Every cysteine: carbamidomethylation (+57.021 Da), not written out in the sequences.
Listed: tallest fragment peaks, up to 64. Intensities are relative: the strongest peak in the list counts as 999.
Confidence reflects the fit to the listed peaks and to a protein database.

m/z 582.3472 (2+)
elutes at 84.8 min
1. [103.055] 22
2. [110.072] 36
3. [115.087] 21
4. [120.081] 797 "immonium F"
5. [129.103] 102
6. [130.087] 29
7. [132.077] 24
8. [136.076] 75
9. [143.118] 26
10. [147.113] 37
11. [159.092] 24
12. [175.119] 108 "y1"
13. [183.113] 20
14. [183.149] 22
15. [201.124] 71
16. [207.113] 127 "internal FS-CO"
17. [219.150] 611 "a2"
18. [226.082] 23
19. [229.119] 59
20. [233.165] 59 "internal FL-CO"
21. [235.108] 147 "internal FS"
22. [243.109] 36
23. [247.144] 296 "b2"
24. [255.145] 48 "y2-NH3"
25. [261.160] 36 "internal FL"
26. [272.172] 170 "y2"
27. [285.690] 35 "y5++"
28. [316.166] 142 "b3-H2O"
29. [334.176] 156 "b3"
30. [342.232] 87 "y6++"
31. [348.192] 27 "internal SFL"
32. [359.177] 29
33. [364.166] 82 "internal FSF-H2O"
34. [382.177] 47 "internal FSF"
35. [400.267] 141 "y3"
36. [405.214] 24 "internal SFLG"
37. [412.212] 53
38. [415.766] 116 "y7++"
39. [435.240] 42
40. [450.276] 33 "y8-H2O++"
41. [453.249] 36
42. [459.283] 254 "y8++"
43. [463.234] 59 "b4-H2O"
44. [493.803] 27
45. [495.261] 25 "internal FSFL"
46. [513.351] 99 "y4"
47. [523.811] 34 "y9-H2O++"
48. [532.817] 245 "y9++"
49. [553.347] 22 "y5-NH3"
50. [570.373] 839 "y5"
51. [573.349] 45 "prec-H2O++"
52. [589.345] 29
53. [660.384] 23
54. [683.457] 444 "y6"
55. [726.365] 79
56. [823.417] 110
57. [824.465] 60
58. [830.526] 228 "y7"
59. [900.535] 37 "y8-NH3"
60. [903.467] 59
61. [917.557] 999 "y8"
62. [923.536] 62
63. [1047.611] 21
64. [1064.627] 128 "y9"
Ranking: {"VFSFLGLKPR": "90%"}
Modifications: none; Calculated mass: 1162.6863 Da; Precursor mass error: -5.5 ppm; Explained intensity: 84%; Protein's organism: Homo sapiens; Precursor neutral mass: 1162.680 Da

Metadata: Species: Homo sapiens. The sample: material: kidney tissue; method: LC-MS/MS, Q Exactive HF. The fragmentation method was HCD.